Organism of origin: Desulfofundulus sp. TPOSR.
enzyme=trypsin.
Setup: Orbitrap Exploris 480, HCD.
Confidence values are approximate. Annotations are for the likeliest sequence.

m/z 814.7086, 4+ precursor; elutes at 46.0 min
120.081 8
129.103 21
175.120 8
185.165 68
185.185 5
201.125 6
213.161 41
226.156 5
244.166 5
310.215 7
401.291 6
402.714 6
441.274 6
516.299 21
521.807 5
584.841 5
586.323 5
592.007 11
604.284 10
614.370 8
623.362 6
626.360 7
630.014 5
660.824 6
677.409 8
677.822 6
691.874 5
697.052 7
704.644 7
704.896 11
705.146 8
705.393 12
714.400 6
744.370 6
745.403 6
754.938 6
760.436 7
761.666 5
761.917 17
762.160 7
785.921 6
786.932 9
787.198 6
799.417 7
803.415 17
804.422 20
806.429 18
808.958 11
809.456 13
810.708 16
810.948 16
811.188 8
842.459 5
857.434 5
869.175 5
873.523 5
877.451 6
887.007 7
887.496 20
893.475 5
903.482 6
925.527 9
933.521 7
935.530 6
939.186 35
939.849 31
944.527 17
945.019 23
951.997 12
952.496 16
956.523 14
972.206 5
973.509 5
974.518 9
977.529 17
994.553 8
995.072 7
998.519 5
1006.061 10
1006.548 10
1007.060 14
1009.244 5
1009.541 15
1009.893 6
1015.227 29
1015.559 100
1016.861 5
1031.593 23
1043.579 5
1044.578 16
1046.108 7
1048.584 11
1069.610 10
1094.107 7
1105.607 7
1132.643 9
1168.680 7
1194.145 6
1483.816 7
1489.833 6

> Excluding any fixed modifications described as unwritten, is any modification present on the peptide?
No, there is none to report.

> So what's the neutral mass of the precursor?
3254.805 Da, where the mass equals 4 times (m/z − 1.00728).

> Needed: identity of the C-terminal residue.
R, that is, arginine.

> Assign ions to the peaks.
120.081 [imm(F)] | 175.120 [y1] | 185.165 [a2] | 201.125 [int VT] | 213.161 [b2] | 226.156 [int PK] | 401.291 [y3] | 441.274 [b4] | 516.299 [y8++] | 584.841 [b10++] | 614.370 [y10-H2O++] | 623.362 [y10++] | 626.360 [b11-H2O++] | 630.014 [y16+++] | 677.409 [y5] | 761.666 [y26++++] | 761.917 [b14-H2O++] | 808.958 [y13++] | 809.456 [b7] | 887.007 [y15++] | 939.186 [y24+++] | 944.527 [y16++] | 956.523 [b8] | 977.529 [y25+++] | 1006.061 [b18++] | 1015.227 [y26+++] | 1015.559 [y26+++ 13C] | 1031.593 [y8] | 1044.578 [y18++] | 1069.610 [b9] | 1094.107 [y19++] | 1132.643 [y9] | 1168.680 [b10] | 1483.816 [b13]

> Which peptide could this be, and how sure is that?
LVIDPDRFLVTVDGVKQDLTPKEFELLR, 99%